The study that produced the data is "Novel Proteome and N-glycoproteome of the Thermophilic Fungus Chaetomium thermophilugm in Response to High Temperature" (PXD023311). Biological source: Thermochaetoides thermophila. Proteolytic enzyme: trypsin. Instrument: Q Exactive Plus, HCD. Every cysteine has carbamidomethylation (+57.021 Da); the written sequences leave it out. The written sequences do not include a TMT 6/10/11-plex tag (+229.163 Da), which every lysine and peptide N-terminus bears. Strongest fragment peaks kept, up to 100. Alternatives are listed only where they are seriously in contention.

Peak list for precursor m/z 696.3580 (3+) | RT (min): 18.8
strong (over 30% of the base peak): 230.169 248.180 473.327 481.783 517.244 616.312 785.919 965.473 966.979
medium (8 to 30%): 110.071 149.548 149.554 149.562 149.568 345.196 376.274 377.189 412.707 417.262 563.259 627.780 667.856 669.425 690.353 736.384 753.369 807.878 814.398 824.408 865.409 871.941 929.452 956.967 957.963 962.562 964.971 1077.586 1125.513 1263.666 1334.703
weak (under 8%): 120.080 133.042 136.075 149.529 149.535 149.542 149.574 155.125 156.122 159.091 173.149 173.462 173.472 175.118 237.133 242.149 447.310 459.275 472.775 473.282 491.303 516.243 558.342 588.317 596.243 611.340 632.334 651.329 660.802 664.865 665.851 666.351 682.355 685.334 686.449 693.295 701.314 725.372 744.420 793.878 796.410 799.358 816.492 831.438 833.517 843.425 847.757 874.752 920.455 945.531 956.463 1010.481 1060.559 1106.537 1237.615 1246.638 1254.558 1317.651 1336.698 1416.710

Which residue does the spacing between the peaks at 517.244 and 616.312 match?
Between the peaks lies a gap of 99.068, matching valine (V), for which the residue mass is 99.068.

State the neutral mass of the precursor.
2086.052 Da. Working: subtract the proton mass 1.00728 from the m/z, then multiply by 3.

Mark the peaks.
y1 +K = 376.274; y2 +P = 473.327; y4 +GR = 686.449; y5 +F = 833.517; y5^2+ = 417.262; y6 +E = 962.562; y6^2+ = 481.783; y7 +D = 1077.586; y8 +W = 1263.666; y8^2+ = 632.334; y9 +A = 1334.703; y9^2+ = 667.856; y10^2+ +H = 736.384; y11^2+ +V = 785.919; y12^2+ +D = 843.425; y13^2+ +G = 871.941; b1 +D = 345.196; b3 +GD = 517.244; b4 +V = 616.312; b5 +H = 753.369; b5^2+ = 377.189; b6 +A = 824.408; b6^2+ = 412.707; b7 +W = 1010.481; b8 +D = 1125.513; b8^2+ = 563.259; b9 +E = 1254.558; b9^2+ = 627.780; b10^2+ +F = 701.314; b12^2+ +GR = 807.878; y4-NH3 = 669.425; y5-NH3 = 816.492; y6-NH3 = 945.531; y6-H2O^2+ = 472.775; y7-NH3 = 1060.559; y8-NH3 = 1246.638; b12-NH3^2+ = 799.358; a4 = 588.317; a5 = 725.372; a6 = 796.410; precursor-H2O^3+ = 690.353; int VH = 237.133; immonium H = 110.071; immonium F = 120.080; immonium W = 159.091; tag ion = 230.169

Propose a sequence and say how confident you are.
DGDVHAWDEFGRPK
Estimated confidence: almost certain

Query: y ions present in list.
y1, y2, y4, y5, y6, y7, y8, y9, y10, y11, y12 and y13.